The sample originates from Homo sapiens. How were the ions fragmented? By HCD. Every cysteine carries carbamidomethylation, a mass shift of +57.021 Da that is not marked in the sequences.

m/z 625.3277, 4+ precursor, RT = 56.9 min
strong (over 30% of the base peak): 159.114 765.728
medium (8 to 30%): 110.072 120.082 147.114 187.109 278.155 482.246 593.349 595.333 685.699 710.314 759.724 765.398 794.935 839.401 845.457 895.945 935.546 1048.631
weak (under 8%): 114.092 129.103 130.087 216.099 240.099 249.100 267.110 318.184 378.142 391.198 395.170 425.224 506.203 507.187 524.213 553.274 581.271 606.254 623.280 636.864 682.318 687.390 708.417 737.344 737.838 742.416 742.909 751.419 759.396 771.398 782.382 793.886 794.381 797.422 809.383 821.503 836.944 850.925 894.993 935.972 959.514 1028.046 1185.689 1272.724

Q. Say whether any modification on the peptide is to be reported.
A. None to report.

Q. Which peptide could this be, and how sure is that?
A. SVQEHEVTSQTSHLNLLLGFMK (0.99)

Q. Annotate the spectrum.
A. y1 (147.11) | y2 (278.16) | y3 (425.22) | y4 (482.25) | y5 (595.33) | y6 (708.42) | y7 (821.50) | y8 (935.55) | y9 (1048.63) | y10 (1185.69) | y10^2+ (593.35) | y11 (1272.72) | y11^2+ (636.86) | y12^2+ (687.39) | y13^2+ (751.42) | y14^2+ (794.94) | y15^2+ (845.46) | y16^2+ (894.99) | y17^2+ (959.51) | y18^2+ (1028.05) | y18^3+ (685.70) | y20^3+ (771.40) | b2 (187.11) | b5 (581.27) | b6 (710.31) | b7 (809.38) | b14^2+ (782.38) | b15^2+ (839.40) | b16^2+ (895.95) | y1-H2O (129.10) | y1-NH3 (130.09) | y13-H2O^2+ (742.42) | y13-NH3^2+ (742.91) | y15-NH3^2+ (836.94) | a2 (159.11) | a5 (553.27) | a6 (682.32) | int SQ (216.10) | int EH-H2O (249.10) | int EH (267.11) | int LGF (318.18) | int QEH (395.17) | int QEHE (524.21) | immonium H (110.07) | immonium F (120.08)

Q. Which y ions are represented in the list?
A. y1, y2, y3, y4, y5, y6, y7, y8, y9, y10, y11, y12, y13, y14, y15, y16, y17, y18 and y20.

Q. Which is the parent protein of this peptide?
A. TNF receptor-associated factor 1 (TRAF1, Q13077), residues 103 to 124.